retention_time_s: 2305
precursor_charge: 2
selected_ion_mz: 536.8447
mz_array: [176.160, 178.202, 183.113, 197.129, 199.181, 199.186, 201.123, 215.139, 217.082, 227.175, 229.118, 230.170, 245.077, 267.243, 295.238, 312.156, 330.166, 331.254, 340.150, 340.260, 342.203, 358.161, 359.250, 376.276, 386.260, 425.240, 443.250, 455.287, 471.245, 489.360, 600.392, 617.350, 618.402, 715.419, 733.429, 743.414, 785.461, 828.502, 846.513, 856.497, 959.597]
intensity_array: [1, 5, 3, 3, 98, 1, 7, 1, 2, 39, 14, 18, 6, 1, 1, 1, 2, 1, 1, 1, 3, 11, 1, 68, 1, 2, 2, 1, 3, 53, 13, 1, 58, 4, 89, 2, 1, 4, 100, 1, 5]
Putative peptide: IILDELK(+229.16), 99%
Modified residues: a TMT 6/10/11-plex tag on K7
Precursor error: +0.6 ppm
Bond coverage: 6 of 6
Protein match: UDP-glucuronosyltransferase (Ugt2b36, Q3UEP4)
Protein's organism: Mus musculus
Fragment ions: a2 (199.18); internal LD-CO (201.12); internal DE-CO (217.08); b2 (227.18); internal LD (229.12); tag ion (230.17); internal DE (245.08); internal LDE-H2O (340.15); b3 (340.26); internal ILD (342.20); internal LDE (358.16); y1-NH3 (359.25); y1 (376.28); b4 (455.29); internal ILDE (471.25); y2 (489.36); y3-H2O (600.39); y3 (618.40); y4-H2O (715.42); y4 (733.43); y5-H2O (828.50); y5 (846.51); y6 (959.60)

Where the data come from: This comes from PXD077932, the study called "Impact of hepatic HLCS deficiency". The specimen is from Mus musculus. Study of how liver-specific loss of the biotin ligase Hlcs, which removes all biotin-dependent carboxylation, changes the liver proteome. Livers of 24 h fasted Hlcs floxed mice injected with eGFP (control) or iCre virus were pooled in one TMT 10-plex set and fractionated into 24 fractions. The sample: run type: fraction series; material: liver; genotype: Hlcs floxed; time: 24 h fasted; tmt mix: eGFP-injected control and iCre-injected Hlcs liver knockout; fraction: 1. For digestion, trypsin was used. Run on Orbitrap Fusion Lumos, fragmented with HCD.